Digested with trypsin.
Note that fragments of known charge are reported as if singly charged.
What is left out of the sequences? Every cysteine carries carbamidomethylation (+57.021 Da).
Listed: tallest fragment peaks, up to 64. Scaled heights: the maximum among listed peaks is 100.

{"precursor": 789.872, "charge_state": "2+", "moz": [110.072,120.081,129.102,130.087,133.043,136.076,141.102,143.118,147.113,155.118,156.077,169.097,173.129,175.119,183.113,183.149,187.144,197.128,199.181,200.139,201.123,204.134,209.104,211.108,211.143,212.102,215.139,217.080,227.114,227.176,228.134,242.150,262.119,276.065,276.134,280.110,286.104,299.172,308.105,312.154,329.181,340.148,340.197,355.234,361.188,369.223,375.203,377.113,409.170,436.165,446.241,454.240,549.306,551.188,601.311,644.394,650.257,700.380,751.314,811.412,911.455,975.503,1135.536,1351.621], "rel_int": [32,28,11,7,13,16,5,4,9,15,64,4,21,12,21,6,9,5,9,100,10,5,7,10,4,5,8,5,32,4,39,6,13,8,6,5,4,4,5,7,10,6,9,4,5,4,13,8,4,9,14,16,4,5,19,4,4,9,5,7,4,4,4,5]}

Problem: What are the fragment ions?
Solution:
- 156.077: y1
- 227.114: y2
- 340.197: y3
- 454.240: y4
- 601.311: y5
- 700.380: y6
- 975.503: y8
- 1135.536: y9
- 1351.621: y11
- 228.134: b2
- 329.181: b3
- 751.314: b6
- 209.104: y2-H2O
- 811.412: y7-NH3
- 211.108: b2-NH3
- 312.154: b3-NH3
- 200.139: a2
- 187.144: int. LT-CO
- 197.128: int. LT-H2O
- 215.139: int. LT
- 217.080: int. TD
- 262.119: int. FN
- 276.065: int. DC
- 276.134: int. FQ
- 280.110: int. CF-CO
- 299.172: int. NIA
- 308.105: int. CF
- 361.188: int. VFN
- 375.203: int. FQV
- 377.113: int. TDC
- 436.165: int. CFQ
- 446.241: int. FNIA
- 551.188: int. DCFQ
- 110.072: imm. H
- 120.081: imm. F
- 133.043: imm. C(cam)

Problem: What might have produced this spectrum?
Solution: NLTDCFQVFNIAH - 99%

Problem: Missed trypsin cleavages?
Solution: No.

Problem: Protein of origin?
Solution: Adenosine deaminase-like protein (LOC118263686, A0A9R0EG31, Spodoptera frugiperda), residues 60 to 72; it is shared, with other genes numbering 1.

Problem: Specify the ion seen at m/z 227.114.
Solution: The peak at m/z 227.114 comes from y2, that is, the last 2 residues (AH), charge 1+.